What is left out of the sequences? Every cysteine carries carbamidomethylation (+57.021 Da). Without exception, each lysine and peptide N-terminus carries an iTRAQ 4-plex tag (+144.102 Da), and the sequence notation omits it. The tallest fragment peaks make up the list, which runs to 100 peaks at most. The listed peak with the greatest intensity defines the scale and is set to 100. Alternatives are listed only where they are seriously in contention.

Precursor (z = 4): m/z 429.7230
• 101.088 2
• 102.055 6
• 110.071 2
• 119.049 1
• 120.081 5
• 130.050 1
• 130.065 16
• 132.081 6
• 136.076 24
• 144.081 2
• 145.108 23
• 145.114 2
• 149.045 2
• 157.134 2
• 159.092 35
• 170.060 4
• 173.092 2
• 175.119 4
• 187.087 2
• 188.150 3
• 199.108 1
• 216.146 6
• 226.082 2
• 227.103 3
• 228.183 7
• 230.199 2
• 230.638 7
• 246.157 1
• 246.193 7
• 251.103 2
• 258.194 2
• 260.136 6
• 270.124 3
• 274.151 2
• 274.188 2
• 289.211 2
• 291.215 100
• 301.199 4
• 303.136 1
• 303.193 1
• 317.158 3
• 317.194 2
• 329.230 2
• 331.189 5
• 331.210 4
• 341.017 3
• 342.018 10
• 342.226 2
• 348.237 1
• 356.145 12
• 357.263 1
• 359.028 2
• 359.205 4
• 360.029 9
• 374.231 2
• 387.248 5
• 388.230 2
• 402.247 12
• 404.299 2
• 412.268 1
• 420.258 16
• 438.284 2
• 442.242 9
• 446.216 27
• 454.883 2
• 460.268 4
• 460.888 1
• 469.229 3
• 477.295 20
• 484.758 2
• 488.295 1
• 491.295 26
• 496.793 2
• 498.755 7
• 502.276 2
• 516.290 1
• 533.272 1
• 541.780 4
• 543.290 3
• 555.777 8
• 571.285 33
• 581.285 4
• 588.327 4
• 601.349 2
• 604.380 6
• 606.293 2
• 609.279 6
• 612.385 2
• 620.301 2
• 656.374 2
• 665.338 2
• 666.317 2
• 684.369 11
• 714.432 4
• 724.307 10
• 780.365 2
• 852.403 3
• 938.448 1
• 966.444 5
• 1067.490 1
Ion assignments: 102.055 imm(E), 136.076 imm(Y), 145.108 tag ion, 159.092 imm(W), 230.638 y2-NH3++, 274.188 y1-NH3, 291.215 y1, 303.193 a1, 331.189 b1, 387.248 internal-KN, 388.230 internal-DK, 446.216 b2, 460.268 y2-NH3, 477.295 y2, 496.793 y5++, 498.755 b5++, 502.276 internal-DKN, 516.290 internal-KNE, 555.777 b6++, 581.285 a3, 588.327 y3-H2O, 609.279 b3, 620.301 b7++, 665.338 internal-YDKN, 724.307 b4
Plausible peptides:
1. WDYDKNEWK (confidence 0.99)
Modifications: only the fixed ones
Precursor mass error: -3.0 ppm
Intensity explained: 49%
From protein: Cytochrome c oxidase subunit 4 isoform 1, mitochondrial (Cox4i1, P19783)

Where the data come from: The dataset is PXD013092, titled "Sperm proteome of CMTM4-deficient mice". Sample species: Mus musculus. The sample: material: sperm; itraq mix: Cmtm4 knockout and wild type. Proteolytic enzyme: trypsin. The instrument in this experiment was Q Exactive.